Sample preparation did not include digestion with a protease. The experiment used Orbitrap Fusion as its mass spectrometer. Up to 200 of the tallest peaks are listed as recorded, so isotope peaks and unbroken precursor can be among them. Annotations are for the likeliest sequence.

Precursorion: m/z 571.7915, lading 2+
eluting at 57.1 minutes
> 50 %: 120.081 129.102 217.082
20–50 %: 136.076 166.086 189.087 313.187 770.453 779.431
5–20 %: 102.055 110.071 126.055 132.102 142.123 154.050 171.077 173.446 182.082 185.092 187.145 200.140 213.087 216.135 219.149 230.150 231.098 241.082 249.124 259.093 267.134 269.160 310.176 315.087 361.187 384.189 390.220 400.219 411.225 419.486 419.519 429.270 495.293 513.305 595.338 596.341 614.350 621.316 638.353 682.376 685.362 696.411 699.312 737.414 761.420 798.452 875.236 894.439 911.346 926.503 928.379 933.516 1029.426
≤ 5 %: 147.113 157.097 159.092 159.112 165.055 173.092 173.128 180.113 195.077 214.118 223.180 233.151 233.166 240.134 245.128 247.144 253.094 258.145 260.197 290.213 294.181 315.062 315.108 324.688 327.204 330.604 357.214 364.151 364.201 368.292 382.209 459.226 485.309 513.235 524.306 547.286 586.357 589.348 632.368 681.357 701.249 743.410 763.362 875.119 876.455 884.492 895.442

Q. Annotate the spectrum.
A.
* 166.086 = y1 +F
* 267.134 = y2 +T
* 682.376 = y6
* 779.431 = y7 +P
* 390.220 = y7++
* 926.503 = y8 +F
* 217.082 = b2 +SE
* 364.151 = b3 +F
* 763.362 = b7
* 876.455 = b8 +I
* 249.124 = y2-H2O
* 761.420 = y7-H2O
* 189.087 = a2
* 313.187 = internal PSK
* 400.219 = internal PSKS
* 513.305 = internal PSKSI
* 614.350 = internal PSKSIT
* 102.055 = imm(E)
* 120.081 = imm(F)

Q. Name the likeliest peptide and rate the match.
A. SEFPSKSITF (secure)
Another precursor seems to contribute: LTNDWEDHL, charge 2, m/z 571.76; its peaks: y1 132.102, y2 269.160, y3 384.189, y4 513.235, y5 699.312, y7 928.379, y8 1029.426